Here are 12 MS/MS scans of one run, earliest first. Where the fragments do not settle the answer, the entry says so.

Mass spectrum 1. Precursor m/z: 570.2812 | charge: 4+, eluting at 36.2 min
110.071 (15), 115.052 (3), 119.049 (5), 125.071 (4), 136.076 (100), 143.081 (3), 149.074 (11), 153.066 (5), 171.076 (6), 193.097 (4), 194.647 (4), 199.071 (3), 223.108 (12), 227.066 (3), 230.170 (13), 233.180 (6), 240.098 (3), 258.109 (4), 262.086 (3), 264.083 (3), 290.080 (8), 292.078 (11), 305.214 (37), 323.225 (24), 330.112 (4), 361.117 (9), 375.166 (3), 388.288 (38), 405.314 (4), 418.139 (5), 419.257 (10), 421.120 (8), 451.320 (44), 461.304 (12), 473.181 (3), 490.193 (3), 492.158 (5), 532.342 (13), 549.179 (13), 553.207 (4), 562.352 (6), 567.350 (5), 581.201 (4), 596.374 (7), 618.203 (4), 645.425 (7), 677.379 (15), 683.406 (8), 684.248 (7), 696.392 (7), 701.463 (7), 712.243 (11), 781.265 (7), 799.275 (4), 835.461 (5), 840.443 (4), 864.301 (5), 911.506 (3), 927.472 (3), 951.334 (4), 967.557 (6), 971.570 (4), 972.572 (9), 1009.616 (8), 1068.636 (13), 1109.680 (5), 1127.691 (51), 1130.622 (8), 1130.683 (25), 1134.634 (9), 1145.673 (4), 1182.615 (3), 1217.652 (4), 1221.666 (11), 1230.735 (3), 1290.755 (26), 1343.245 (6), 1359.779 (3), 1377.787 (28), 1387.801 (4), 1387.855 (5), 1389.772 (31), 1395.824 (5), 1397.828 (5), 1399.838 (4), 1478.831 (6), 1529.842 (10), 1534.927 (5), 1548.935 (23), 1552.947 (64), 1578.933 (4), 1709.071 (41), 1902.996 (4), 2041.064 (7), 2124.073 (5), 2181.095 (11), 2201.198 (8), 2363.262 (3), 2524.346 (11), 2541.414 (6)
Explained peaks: no ion series assigned
Peptide matches: none found

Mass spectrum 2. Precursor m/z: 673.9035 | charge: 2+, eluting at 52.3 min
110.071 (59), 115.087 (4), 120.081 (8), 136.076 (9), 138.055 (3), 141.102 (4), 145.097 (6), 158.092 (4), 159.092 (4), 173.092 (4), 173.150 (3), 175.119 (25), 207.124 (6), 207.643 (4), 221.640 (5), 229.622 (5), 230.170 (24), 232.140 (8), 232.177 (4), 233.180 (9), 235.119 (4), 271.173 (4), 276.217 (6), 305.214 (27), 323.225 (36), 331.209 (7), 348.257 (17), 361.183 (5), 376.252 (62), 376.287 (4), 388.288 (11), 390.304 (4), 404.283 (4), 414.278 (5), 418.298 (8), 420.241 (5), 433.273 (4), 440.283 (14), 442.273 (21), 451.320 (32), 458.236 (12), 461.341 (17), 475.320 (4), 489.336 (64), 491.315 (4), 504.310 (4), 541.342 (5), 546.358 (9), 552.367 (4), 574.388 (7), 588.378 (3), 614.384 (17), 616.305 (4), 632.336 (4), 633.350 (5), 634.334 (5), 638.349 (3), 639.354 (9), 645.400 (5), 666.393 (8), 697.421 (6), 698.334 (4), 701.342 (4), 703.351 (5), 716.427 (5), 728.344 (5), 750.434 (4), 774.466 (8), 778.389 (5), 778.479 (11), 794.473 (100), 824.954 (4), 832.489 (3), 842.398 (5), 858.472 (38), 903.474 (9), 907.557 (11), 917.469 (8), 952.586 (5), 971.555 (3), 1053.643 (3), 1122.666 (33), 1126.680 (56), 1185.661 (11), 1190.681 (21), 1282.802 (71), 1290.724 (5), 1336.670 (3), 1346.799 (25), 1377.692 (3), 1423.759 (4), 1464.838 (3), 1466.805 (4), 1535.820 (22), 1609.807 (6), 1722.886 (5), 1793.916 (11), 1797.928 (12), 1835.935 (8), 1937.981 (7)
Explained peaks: no ion series assigned
Peptide matches: unassigned

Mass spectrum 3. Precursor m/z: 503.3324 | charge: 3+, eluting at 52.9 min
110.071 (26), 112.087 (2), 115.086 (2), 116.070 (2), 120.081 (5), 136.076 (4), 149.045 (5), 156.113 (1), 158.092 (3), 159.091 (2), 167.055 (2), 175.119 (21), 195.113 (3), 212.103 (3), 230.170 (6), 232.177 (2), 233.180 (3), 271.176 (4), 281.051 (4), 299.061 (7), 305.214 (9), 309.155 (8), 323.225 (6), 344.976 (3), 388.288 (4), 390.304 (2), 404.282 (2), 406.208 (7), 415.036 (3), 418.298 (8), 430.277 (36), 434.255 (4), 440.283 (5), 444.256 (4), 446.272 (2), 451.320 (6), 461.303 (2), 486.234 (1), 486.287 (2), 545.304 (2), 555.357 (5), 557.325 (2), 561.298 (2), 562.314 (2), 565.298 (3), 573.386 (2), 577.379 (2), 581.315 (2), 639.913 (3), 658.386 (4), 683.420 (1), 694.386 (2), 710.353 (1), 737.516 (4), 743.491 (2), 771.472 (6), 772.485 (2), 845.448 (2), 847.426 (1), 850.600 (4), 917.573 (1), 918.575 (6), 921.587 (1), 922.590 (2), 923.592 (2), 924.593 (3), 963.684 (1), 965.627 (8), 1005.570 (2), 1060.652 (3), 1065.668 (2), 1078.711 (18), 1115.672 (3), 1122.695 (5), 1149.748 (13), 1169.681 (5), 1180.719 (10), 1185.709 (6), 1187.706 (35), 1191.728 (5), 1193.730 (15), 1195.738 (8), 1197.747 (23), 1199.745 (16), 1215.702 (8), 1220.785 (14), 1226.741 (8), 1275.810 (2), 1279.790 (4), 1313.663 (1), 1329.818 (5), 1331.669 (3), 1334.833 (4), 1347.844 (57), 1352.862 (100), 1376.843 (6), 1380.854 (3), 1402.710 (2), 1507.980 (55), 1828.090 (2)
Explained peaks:
- y_1 +R, 175.119
- y_4 +QEL, 545.304
- y_5 +L, 658.386
- b_1 +(tmtpro)-L, 418.298
- b_2 +K(tmtpro), 850.600
- b_3 +L, 963.684
- b_5 +QE, 1220.785
- y_1-NH3, 158.092
- y_2-NH3, 271.176
- a_1, 390.304
- p, 1507.980
- imm. R-NH3, 112.087
- cleaved tag, 305.214
Peptide matches:
1. (tmtpro)-LK(tmtpro)LQELR, 0.55
2. (tmtpro)-LK(tmtpro)IQELR, 0.10

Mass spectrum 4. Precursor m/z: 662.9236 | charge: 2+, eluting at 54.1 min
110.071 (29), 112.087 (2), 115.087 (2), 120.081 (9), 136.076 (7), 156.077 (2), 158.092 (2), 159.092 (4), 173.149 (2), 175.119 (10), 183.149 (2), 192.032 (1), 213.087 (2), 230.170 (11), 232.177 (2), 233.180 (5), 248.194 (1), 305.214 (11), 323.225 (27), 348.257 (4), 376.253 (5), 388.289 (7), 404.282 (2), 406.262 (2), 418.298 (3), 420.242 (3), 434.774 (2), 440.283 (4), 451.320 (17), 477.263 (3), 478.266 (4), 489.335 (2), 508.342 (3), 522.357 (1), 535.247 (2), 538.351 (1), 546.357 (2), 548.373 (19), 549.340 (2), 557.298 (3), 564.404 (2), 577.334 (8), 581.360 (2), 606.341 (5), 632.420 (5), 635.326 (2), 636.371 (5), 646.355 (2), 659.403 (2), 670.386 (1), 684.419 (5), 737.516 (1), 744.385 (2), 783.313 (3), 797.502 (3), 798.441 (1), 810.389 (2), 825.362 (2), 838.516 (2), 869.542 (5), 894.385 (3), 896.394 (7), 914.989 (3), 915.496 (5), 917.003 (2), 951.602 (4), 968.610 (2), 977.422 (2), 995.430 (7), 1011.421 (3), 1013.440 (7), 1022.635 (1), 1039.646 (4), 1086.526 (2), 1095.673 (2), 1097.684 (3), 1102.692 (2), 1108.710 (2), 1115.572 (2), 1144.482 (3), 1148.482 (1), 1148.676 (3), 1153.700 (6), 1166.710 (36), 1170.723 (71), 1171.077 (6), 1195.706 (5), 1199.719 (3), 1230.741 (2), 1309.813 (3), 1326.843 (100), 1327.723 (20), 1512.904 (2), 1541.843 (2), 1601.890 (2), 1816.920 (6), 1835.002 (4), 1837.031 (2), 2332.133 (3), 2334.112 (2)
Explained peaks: no ion series assigned
Peptide matches: no confident match

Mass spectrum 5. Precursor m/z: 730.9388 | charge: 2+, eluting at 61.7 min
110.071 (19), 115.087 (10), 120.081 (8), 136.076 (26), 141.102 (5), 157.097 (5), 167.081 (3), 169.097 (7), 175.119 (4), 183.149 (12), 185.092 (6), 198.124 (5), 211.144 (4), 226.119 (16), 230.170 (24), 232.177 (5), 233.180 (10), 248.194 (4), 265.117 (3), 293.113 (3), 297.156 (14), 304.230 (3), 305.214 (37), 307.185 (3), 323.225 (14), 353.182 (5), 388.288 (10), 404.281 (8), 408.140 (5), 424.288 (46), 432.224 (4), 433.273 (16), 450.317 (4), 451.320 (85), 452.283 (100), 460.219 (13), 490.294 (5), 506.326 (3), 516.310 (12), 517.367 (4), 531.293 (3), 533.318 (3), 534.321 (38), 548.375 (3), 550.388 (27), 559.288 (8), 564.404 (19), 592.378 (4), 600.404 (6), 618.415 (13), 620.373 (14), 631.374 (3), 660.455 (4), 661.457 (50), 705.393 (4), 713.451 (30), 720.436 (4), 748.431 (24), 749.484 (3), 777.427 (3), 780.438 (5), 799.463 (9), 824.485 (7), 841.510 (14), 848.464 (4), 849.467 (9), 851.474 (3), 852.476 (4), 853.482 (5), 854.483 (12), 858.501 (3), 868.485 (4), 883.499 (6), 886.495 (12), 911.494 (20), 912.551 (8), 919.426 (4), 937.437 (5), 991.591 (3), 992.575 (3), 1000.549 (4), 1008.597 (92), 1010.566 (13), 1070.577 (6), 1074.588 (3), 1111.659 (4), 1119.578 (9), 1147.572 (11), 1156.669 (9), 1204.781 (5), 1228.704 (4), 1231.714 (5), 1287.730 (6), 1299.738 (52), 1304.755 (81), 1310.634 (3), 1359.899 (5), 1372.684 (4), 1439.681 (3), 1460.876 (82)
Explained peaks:
- y_1 +K(tmtpro), 451.320
- y_2 +V, 550.388
- y_3 +Y, 713.451
- y_4 +Q, 841.510
- y_5 +A, 912.551
- b_1 +(tmtpro)-F, 452.283
- b_3 +PA, 620.373
- b_4 +Q, 748.431
- b_5 +Y, 911.494
- b_6 +V, 1010.566
- y_4-NH3, 824.485
- y_6-NH3, 992.575
- a_1, 424.288
- a_3, 592.378
- a_4, 720.436
- a_5, 883.499
- p, 1460.876
- internal-PAQ, 297.156
- internal-PAQY, 460.219
- internal-PAQYV, 559.288
- imm. F, 120.081
- imm. Y, 136.076
- cleaved tag, 305.214
Peptide matches:
1. (tmtpro)-FPAQYVK(tmtpro), 0.90
Molecular formula: C58[13C]14H111N11[15N]4O16
Calculated monoisotopic mass: 1459.8684 Da
Error: -3.7 ppm
Intensity explained: 43%
Backbone bonds with an ion: 6 of 6

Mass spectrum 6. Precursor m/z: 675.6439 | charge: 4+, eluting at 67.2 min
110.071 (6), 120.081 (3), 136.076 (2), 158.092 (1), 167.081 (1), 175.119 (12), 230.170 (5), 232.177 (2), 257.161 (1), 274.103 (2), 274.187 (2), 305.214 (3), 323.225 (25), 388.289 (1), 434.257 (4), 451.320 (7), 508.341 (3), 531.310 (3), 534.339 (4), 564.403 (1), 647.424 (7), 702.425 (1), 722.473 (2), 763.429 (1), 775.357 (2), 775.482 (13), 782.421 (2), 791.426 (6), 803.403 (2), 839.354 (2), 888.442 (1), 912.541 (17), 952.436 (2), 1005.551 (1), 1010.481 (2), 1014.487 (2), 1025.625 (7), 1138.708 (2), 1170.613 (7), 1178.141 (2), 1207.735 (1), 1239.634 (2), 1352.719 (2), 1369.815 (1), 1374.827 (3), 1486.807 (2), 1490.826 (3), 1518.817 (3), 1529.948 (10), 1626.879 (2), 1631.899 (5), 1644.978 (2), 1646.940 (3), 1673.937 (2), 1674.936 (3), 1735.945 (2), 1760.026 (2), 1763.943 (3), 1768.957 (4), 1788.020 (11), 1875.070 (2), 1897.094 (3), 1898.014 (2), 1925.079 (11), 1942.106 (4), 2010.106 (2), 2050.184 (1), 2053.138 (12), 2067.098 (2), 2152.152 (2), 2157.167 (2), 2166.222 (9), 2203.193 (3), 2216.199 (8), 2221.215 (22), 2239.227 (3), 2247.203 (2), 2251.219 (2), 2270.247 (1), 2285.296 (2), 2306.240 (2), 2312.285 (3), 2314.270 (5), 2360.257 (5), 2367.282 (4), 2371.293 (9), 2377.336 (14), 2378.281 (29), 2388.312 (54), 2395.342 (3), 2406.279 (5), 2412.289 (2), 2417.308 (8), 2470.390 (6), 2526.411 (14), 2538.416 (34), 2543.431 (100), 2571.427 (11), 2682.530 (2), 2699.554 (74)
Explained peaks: no ion series assigned
Peptide matches: unknown

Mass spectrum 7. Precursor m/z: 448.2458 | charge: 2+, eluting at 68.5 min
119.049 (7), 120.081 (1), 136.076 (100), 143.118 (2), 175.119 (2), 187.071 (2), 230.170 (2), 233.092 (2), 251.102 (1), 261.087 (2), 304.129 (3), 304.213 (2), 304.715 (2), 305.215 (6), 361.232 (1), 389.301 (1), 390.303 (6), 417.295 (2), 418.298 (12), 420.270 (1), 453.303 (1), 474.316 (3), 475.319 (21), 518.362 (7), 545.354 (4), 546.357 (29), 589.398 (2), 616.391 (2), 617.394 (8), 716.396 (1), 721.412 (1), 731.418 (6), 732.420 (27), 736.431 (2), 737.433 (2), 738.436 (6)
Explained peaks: no ion series assigned
Peptide matches: no confident match

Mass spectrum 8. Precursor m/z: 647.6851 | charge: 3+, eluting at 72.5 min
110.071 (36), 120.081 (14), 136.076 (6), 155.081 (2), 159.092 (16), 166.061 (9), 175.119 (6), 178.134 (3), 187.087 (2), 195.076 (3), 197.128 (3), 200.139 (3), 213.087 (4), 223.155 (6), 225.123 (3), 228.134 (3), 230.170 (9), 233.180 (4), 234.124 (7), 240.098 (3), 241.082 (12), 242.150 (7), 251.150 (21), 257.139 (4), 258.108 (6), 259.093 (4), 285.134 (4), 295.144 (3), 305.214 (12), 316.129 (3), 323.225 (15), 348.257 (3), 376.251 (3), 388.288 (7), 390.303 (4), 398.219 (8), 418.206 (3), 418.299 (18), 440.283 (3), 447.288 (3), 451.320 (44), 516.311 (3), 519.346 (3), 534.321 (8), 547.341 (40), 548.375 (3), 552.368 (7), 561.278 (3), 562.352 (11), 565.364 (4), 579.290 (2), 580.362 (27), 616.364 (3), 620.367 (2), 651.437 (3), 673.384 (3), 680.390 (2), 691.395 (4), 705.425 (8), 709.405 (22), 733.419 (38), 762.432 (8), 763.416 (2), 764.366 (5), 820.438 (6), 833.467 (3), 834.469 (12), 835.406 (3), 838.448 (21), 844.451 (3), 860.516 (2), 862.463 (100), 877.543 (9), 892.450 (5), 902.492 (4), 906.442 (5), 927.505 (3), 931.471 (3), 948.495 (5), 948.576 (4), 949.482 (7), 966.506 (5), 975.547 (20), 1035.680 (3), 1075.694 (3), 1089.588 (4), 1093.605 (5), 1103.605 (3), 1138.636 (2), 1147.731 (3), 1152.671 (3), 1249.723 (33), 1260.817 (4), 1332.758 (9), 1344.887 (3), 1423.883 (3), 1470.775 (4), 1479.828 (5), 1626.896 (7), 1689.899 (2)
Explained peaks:
- y_1 +K(tmtpro), 451.320
- y_2 +E, 580.362
- y_3 +E, 709.405
- y_4 +E, 838.448
- y_5 +Q, 966.506
- b_1 +(tmtpro)-L, 418.299
- b_2 +E, 547.341
- b_3 +W, 733.419
- b_4 +E, 862.463
- b_5 +L, 975.547
- b_6 +Q, 1103.605
- y_2-H2O, 562.352
- y_3-H2O, 691.395
- y_4-H2O, 820.438
- y_5-H2O, 948.495
- y_5-NH3, 949.482
- b_4-H2O, 844.451
- a_1, 390.303
- a_2, 519.346
- a_3, 705.425
- a_4, 834.469
- internal-QE-H2O, 240.098
- internal-EE-H2O, 241.082
- internal-LQ, 242.150
- internal-QE, 258.108
- internal-EE, 259.093
- internal-EW, 316.129
- imm. W, 159.092
- cleaved tag, 305.214
Peptide matches:
1. (tmtpro)-LEWELQEEEK(tmtpro), 0.99
Molecular formula: C75[13C]14H139N15[15N]4O28
Calculated monoisotopic mass: 1940.0388 Da
Error: -2.7 ppm
Intensity explained: 54%
Backbone bonds with an ion: 9 of 9
Species: Rattus norvegicus

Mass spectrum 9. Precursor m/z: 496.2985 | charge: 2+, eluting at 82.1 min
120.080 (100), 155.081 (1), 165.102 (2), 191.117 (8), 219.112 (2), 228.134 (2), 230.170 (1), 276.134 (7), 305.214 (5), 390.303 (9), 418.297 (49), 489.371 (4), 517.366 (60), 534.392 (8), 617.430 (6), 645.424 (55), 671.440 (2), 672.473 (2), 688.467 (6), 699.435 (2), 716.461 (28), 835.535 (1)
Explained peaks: no ion series assigned
Peptide matches: no confident match

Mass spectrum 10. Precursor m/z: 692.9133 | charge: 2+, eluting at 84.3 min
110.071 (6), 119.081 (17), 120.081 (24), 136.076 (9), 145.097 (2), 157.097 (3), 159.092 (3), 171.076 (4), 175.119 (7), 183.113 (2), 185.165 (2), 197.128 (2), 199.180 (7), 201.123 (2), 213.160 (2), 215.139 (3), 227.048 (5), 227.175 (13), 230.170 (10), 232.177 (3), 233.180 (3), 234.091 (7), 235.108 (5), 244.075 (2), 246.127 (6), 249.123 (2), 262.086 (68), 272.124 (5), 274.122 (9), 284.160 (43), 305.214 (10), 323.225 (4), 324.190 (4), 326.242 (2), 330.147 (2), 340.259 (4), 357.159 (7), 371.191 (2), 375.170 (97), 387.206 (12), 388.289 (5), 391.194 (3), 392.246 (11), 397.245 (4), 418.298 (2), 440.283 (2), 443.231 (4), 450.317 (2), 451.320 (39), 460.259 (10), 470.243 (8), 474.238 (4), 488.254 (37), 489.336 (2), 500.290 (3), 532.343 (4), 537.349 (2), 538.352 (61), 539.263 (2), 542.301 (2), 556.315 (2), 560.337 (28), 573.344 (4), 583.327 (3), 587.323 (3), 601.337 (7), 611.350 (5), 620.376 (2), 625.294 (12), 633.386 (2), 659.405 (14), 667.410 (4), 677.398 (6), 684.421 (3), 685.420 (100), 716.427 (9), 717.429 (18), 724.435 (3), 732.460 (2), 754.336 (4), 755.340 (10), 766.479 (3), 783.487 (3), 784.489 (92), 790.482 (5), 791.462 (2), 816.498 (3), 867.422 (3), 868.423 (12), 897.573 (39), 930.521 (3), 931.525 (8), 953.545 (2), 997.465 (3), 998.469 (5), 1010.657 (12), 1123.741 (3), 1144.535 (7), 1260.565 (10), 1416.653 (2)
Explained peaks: no ion series assigned
Peptide matches: no reliable match

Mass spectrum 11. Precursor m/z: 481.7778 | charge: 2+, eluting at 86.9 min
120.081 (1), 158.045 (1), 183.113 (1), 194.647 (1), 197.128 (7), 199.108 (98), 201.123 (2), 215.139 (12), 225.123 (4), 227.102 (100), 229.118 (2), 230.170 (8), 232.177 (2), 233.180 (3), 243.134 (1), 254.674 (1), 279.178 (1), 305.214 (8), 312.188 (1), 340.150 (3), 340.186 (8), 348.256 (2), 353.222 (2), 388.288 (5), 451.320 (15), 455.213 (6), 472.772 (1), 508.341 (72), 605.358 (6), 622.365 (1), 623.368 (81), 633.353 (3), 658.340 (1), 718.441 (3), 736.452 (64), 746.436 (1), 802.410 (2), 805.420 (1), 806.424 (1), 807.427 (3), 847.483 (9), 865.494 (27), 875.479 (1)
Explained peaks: no ion series assigned
Peptide matches: no peptide assigned

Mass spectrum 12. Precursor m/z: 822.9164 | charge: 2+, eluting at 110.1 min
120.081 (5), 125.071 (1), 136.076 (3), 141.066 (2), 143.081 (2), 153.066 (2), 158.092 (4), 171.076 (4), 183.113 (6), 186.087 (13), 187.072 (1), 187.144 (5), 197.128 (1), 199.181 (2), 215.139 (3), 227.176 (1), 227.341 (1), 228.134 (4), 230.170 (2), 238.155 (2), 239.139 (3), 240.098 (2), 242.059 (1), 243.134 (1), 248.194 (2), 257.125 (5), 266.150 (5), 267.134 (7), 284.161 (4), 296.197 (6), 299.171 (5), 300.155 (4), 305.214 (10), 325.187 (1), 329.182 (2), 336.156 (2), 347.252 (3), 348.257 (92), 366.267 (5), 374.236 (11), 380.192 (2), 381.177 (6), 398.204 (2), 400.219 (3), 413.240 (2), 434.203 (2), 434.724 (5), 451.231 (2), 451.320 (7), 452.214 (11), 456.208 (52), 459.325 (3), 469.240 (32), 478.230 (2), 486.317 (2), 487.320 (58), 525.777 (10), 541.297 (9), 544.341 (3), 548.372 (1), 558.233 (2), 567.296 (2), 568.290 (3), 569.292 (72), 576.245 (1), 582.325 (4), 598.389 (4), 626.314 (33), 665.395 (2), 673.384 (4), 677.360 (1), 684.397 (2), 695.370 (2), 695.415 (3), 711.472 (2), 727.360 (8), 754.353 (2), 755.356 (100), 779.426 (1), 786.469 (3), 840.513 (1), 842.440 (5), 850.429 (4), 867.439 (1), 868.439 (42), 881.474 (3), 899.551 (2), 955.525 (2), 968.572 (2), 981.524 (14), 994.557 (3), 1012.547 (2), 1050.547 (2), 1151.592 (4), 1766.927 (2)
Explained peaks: no ion series assigned
Peptide matches: no confident match

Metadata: Sample from Rattus norvegicus. Peptides were produced with trypsin as the protease. MS instrument: Q Exactive HF.